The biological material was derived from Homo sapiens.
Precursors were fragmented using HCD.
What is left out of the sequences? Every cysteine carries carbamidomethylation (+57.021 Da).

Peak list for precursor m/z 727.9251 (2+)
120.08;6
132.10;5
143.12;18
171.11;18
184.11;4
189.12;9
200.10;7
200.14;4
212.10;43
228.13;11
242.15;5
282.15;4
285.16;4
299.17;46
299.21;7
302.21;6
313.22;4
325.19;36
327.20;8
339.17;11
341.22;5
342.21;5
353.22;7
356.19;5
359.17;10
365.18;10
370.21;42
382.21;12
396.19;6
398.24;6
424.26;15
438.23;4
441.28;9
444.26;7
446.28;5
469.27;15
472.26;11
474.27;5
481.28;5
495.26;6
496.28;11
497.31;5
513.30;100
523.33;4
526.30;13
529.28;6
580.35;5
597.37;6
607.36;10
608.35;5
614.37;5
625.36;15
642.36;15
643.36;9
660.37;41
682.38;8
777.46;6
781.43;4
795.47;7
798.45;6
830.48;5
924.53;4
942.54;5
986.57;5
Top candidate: GLQAVGVGIFPNLGL
Reliability: near certain, 99%
PTMs: none
Explained intensity: 78%
Backbone bonds with an ion: 12 of 14
From protein: Histone-lysine N-methyltransferase SMYD1 (SMYD1, Q8NB12)
Residues: 189-203
Precursor neutral mass: 1453.836 Da
Residues whose order the peaks leave open: G1-L2, P11-N12
Labelled peaks: imm(F) = 120.08 | y1+ = 132.10 | a2+ = 143.12 | b2+ = 171.11 | PN-CO internal = 184.11 | y2+ = 189.12 | QA internal = 200.10 | NL-CO internal = 200.14 | PN internal = 212.10 | NL internal = 228.13 | LQ internal = 242.15 | b3-NH3+ = 282.15 | NLG internal = 285.16 | b3+ = 299.17 | y3+ = 302.21 | PNL internal = 325.19 | AVGV internal = 327.20 | a4+ = 342.21 | QAVG internal = 356.19 | FPN internal = 359.17 | b4+ = 370.21 | PNLG internal = 382.21 | y4-H2O+ = 398.24 | a5+ = 441.28 | b5+ = 469.27 | IFPN internal = 472.26 | y5-NH3+ = 496.28 | y5+ = 513.30 | b6+ = 526.30 | a7+ = 597.37 | b7-H2O+ = 607.36 | b7+ = 625.36 | y6+ = 660.37 | b8+ = 682.38 | b9-H2O+ = 777.46 | b9+ = 795.47 | y8+ = 830.48 | b10-H2O+ = 924.53 | b10+ = 942.54 | y10+ = 986.57